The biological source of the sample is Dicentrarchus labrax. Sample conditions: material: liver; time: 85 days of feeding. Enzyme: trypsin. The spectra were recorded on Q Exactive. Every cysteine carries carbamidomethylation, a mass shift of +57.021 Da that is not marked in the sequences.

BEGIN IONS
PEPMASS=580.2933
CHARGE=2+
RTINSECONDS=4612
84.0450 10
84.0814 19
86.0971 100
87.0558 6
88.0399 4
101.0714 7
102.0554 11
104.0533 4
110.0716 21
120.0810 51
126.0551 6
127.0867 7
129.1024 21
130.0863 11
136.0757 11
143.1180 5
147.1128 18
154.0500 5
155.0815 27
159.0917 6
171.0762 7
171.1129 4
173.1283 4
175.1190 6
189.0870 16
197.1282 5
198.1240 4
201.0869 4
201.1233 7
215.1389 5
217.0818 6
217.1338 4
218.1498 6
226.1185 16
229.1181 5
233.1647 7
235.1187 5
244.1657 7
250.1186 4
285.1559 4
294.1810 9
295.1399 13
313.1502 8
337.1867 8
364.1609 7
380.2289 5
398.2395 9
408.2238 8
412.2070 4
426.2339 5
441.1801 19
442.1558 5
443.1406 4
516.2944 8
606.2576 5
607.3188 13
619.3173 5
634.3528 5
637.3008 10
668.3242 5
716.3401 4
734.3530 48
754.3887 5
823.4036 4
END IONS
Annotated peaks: imm. K-NH3 at 84.0814 | imm. L/I at 86.0971 | imm. D at 88.0399 | imm. M at 104.0533 | imm. F at 120.0810 | a2 at 127.0867 | y1-H2O at 129.1024 | y1-NH3 at 130.0863 | y1 at 147.1128 | b2 at 155.0815 | int(SL-CO) at 173.1283 | a3 at 198.1240 | int(SL) at 201.1233 | b3 at 226.1185 | a4 at 285.1559 | y2 at 294.1810 | b4-H2O at 295.1399 | b4 at 313.1502 | a5 at 398.2395 | b5-H2O at 408.2238 | b5 at 426.2339 | int(PPMD) at 441.1801 | y5 at 637.3008 | y6-H2O at 716.3401 | y6 at 734.3530
Interpretation: PGASLPPMDFK, 99%
Modifications: none | Elemental formula: C53H82N12O15S | Calculated monoisotopic mass: 1158.5743 Da | Error: -2.0 ppm | Explained intensity: 62% | From protein: Pyruvate carboxylase (LOC127379184, A0A8C4HME9) | Position in protein: 996-1006 | Species: Dicentrarchus labrax | Observed mass: 1158.572 Da